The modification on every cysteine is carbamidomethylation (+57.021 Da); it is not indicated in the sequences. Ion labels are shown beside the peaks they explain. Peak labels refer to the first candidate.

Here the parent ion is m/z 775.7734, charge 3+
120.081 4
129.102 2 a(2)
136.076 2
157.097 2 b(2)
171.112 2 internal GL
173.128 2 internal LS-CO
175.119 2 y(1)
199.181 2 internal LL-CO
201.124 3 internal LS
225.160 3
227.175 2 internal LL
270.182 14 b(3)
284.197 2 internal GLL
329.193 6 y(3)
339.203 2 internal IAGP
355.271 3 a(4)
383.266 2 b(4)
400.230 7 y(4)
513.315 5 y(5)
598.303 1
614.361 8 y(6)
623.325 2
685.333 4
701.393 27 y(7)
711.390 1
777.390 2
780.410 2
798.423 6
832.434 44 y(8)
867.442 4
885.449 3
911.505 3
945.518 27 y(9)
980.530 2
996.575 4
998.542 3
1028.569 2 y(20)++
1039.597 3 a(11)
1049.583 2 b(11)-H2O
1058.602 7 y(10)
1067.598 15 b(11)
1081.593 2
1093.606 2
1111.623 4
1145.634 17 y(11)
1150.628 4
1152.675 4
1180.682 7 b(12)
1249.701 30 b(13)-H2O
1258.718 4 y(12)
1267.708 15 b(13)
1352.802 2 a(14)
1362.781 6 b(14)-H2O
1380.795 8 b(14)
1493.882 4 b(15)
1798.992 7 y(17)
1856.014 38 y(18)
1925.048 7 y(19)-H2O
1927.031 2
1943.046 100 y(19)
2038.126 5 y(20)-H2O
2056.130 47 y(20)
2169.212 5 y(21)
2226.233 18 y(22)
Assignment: VGLLSGGQRQALSLLMSTIAGPR
Confidence: 0.99
Calculated monoisotopic mass: 2324.2998 Da; Intensity explained: 89%; Bonds covered: 17 of 22

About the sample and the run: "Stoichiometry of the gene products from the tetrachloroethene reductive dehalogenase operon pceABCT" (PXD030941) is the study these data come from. The proteins underwent trypsin digestion. Instrument | Orbitrap Exploris 480.